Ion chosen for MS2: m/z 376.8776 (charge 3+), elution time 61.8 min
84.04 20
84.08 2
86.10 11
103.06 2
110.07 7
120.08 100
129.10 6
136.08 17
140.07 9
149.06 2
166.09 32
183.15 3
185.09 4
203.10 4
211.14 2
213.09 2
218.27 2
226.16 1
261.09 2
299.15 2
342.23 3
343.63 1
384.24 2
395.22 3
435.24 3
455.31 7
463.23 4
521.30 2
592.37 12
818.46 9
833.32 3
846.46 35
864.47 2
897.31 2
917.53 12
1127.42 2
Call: ETIHIRGGVF (confidence 60%)
Ions assigned:
imm. E-H2O 84.04
imm. L/I 86.10
imm. H 110.07
imm. F 120.08
y1 166.09
a2 203.10
b2-H2O 213.09
int IRGG 384.24
b7-H2O++ 395.22
b4-H2O 463.23
b8-H2O 846.46
b8 864.47

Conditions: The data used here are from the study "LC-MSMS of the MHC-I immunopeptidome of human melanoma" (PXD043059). The biological material was derived from Homo sapiens. Conditions of this sample: extract: MHC class I immunoprecipitated peptides. Prep note: protease digestion skipped. Spectra from orbitrap.